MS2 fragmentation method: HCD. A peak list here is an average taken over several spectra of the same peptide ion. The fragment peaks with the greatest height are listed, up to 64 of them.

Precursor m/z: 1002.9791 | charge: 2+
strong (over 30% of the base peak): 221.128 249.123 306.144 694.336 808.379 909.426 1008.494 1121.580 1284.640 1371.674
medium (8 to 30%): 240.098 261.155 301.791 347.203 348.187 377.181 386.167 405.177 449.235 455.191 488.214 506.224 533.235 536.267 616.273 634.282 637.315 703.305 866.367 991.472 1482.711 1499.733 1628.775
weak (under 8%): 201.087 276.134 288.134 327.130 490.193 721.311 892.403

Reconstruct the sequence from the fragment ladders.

Precursor record: m/z 1002.9791 | charge 2+ | neutral mass 2003.944 Da.

Stepping through the y ions from the C-terminus, beginning from water plus a proton (19.018):
y2 261.155: +242.137 = a gap that may be E + L/I, or K + N (this step gives no order)
y3 348.187: +87.032 = S
y4 449.235: +101.048 = T
y5 536.267: +87.032 = S
y6 637.315: +101.048 = T
y7 694.336: +57.021 = G
y8 808.379: +114.043 = N
y9 909.426: +101.047 = T
y10 1008.494: +99.068 = V
y11 1121.580: +113.086 = L/I
y12 1284.640: +163.060 = Y
y13 1371.674: +87.034 = S
y14 1499.733: +128.059 = Q
y15 1628.775: +129.042 = E
The last y ion falls 376.18 short of MH+, which corresponds to a gap (residues unknown)

b series, read from the N-terminus, starting from a proton (1.007):
b2 249.123: +248.116 = a gap that may be F + T (this step gives no order)
b3 306.144: +57.021 = G
b4 377.181: +71.037 = A
b5 506.224: +129.043 = E
b6 634.282: +128.058 = Q
b7 721.311: +87.029 = S

Putting the steps together: (248.116 Da)GAEQSYLVTNGTSTS(242.137 Da). This is not a full sequence. Mass does not tell L from I, so L stands for either.

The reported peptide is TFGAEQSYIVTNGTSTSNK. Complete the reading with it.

248.116 Da is TF, whose residues add up to 248.116.
242.137 Da is NK, whose residues add up to 242.138.
Peptide mass: 2003.944 Da (calculated).

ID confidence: 99%
Explained peaks: 201.087 is int(AE); 221.128 is a2; 249.123 is b2; 261.155 is y2; 276.134 is int(FGA); 288.134 is b3-18; 306.144 is b3; 348.187 is y3; 377.181 is b4; 386.167 is int(GAEQ); 405.177 is int(FGAE); 449.235 is y4; 488.214 is b5-18; 506.224 is b5; 536.267 is y5; 616.273 is b6-18; 634.282 is b6; 637.315 is y6; 694.336 is y7; 703.305 is b7-18; 721.311 is b7; 808.379 is y8; 866.367 is b8-18; 892.403 is y9-17; 909.426 is y9; 991.472 is y10-17; 1008.494 is y10; 1121.580 is y11; 1284.640 is y12; 1371.674 is y13; 1482.711 is y14-17; 1499.733 is y14; 1628.775 is y15